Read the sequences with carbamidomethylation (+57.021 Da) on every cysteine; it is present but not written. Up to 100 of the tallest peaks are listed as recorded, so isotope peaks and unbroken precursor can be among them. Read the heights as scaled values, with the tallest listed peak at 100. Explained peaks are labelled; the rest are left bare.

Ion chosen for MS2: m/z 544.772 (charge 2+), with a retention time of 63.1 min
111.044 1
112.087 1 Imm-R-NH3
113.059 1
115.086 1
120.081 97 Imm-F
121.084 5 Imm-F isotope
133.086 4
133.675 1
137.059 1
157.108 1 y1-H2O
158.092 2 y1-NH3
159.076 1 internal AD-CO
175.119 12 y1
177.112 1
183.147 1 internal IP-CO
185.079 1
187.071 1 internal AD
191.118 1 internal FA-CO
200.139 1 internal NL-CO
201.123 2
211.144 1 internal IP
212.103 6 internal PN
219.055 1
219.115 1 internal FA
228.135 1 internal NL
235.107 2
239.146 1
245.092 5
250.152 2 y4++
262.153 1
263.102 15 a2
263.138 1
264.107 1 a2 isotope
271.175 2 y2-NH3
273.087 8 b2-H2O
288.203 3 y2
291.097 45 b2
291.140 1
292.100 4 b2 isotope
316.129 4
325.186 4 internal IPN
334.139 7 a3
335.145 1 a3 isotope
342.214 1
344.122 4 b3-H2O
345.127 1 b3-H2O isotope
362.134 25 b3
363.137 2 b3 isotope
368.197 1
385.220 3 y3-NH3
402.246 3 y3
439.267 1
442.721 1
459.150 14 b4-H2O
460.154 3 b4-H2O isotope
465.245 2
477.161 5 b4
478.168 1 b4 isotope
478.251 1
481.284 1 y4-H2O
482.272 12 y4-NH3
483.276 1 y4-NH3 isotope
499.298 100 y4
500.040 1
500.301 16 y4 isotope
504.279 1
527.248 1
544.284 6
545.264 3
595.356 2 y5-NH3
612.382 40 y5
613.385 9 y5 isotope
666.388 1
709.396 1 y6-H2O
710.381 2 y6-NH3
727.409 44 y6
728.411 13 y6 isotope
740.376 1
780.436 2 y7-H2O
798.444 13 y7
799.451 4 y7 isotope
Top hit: [Formyl]-DFADIPNLR, 0.85
Matched intensity: 93%
Backbone bonds with an ion: 7 of 8
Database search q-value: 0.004
Protein match: Mimecan (OGN, P20774)
Residues: 138-146
Species: Homo sapiens
Measured neutral mass: 1087.529 Da
Stretches of unproven order: D1-F2

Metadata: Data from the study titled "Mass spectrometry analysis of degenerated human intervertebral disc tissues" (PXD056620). The biological source of the sample is Homo sapiens. Sample details: material: intervertebral disc; clinical group: degenerative disc disease. The protease used was trypsin. The instrument in this experiment was Q Exactive HF; ions were fragmented by HCD.